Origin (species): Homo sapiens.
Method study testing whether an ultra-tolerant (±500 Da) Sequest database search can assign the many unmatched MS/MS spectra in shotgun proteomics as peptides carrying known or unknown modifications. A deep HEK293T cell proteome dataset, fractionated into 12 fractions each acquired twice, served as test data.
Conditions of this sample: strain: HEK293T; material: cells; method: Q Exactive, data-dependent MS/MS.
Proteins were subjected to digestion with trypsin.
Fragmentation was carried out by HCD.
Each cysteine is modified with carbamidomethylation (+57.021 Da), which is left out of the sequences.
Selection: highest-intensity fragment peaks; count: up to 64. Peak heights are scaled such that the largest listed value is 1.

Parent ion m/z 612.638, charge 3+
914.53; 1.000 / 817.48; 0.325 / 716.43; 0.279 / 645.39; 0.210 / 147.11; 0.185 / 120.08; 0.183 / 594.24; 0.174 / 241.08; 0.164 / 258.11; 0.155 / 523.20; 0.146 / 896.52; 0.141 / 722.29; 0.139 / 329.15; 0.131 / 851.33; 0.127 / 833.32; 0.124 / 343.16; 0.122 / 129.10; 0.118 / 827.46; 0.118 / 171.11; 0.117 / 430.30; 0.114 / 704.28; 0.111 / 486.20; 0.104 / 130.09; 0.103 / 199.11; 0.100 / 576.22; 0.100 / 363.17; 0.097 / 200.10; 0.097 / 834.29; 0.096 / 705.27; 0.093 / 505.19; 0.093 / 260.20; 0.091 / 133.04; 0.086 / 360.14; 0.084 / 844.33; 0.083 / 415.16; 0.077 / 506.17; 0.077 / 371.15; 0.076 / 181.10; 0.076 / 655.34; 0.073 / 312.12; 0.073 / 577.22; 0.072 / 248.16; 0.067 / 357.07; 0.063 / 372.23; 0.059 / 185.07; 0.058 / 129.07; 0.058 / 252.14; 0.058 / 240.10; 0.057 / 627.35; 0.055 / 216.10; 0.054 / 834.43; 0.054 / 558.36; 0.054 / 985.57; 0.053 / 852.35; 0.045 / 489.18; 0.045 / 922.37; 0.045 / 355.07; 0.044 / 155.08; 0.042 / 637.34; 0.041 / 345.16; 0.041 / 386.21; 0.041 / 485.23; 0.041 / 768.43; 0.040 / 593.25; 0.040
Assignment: QSFCAQEAPTASQGLLK
ID confidence: confident, 99%
Mods: only the fixed ones; Calculated mass: 1834.8883 Da; Share of listed intensity explained: 73%; Bonds covered: 14 of 16; Protein: TBC1 domain family member 9B (TBC1D9B, Q66K14); Protein positions: 441-457; Protein's organism: Homo sapiens; Neutral mass: 1834.892 Da
Assignments: immonium F 120.08, y1-H2O 129.10, y1-NH3 130.09, immonium C(cam) 133.04, y1 147.11, int GL 171.11, int PT-H2O 181.10, int PT 199.11, int AQ 200.10, b2 216.10, int QE-H2O 240.10, int QE 258.11, y2 260.20, int AQE 329.15, b3-H2O 345.16, int CAQ 360.14, b3 363.17, int SQGL 386.21, y4 430.30, int CAQE 489.18, b4-H2O 505.19, b4-NH3 506.17, b4 523.20, y5 558.36, b5-H2O 576.22, b5 594.24, y6 645.39, b6-H2O 704.28, y7 716.43, b6 722.29, y8 817.48, b7-H2O 833.32, b7 851.33, y9-H2O 896.52, y9 914.53, b8 922.37, y10 985.57